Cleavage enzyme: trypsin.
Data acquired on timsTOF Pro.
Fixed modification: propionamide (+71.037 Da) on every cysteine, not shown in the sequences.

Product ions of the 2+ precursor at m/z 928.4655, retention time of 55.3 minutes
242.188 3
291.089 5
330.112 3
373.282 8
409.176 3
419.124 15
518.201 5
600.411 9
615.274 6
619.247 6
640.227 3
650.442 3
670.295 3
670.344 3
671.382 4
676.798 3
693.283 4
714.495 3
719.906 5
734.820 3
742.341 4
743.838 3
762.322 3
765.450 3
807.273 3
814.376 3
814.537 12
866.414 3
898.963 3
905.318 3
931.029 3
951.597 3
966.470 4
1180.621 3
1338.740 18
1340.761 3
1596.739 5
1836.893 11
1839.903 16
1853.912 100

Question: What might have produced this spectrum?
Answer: DCEVTNDGHTIQVILK
Confidence: very strong

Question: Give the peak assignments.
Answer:
- y2-H2O, 242.188
- y3, 373.282
- b3, 419.124
- b4, 518.201
- y5, 600.411
- b5, 619.247
- b13++, 742.341
- y7, 814.537
- b8, 905.318
- y8, 951.597
- y12, 1338.740
- b14, 1596.739

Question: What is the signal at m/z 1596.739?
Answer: m/z 1596.739 is due to b14, that is, the first 14 residues (DCEVTNDGHTIQVI), charge 1+.

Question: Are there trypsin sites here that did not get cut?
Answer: None present.

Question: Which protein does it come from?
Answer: Carbonic anhydrase-related protein (CA8, P35219), residues 79 to 94.

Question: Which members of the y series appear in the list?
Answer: y3, y5, y7, y8 and y12.